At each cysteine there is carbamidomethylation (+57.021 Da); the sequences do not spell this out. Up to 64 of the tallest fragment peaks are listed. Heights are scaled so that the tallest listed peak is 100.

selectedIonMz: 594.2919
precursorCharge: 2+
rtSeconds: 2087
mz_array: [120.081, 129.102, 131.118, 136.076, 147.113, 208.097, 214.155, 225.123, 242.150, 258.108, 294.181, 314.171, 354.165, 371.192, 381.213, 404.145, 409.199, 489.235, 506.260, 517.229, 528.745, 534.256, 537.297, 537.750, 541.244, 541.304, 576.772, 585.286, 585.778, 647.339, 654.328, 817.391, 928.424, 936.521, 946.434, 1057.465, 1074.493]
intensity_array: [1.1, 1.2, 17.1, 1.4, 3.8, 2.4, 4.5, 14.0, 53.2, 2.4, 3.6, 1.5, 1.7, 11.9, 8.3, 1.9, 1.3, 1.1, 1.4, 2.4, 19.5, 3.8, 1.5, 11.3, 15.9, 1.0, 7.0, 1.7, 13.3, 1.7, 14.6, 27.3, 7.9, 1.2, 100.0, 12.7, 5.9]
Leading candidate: LQEYLCSFK
Confidence: almost certain
Mods: only the fixed ones
Elemental formula: C54H82N12O16S
Precursor mass error: +0.0 ppm
Backbone bonds with an ion: 8 of 8
Precursor neutral mass: 1186.569 Da
Annotated peaks: 147.113 y1 | 294.181 y2 | 381.213 y3 | 541.244 y4 | 654.328 y5 | 817.391 y6 | 409.199 y6++ | 946.434 y7 | 1074.493 y8 | 537.750 y8++ | 242.150 b2 | 371.192 b3 | 534.256 b4 | 647.339 b5 | 129.102 y1-H2O | 928.424 y7-H2O | 1057.465 y8-NH3 | 528.745 y8-H2O++ | 225.123 b2-NH3 | 354.165 b3-NH3 | 517.229 b4-NH3 | 214.155 a2 | 506.260 a4 | 585.286 parent-H2O++ | 585.778 parent-NH3++ | 258.108 int QE | 120.081 imm. F | 136.076 imm. Y

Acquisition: Precursor fragmentation: HCD. No biological sample was used; the peptides were synthesised.